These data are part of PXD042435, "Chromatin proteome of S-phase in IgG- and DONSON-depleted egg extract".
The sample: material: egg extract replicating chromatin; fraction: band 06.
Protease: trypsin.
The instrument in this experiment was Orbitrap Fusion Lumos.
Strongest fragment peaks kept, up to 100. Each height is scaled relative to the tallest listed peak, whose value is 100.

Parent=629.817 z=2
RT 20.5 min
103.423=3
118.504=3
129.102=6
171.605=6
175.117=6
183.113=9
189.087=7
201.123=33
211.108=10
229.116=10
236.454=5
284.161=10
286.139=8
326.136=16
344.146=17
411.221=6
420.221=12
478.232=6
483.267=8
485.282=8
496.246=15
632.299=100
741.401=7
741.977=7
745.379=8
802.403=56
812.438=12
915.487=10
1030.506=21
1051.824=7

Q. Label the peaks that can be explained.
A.
  175.117 y1+
  420.221 y4+
  632.299 y6+
  745.379 y7+
  802.403 y8+
  915.487 y9+
  1030.506 y10+
  229.116 b2+
  344.146 b3+
  211.108 b2-H2O+
  326.136 b3-H2O+
  496.246 b5-H2O+
  201.123 a2+
  189.087 internal ST
  286.139 internal DIG

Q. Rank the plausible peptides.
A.
1) EVDIGIPDSTGR, 99%

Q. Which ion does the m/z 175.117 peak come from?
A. Assignment for m/z 175.117: y1+, i.e. the last residue (R), charge 1+.

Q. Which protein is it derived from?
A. Transitional endoplasmic reticulum ATPase (vcp, P23787), residues 366 to 377; it is shared, with other genes numbering 3.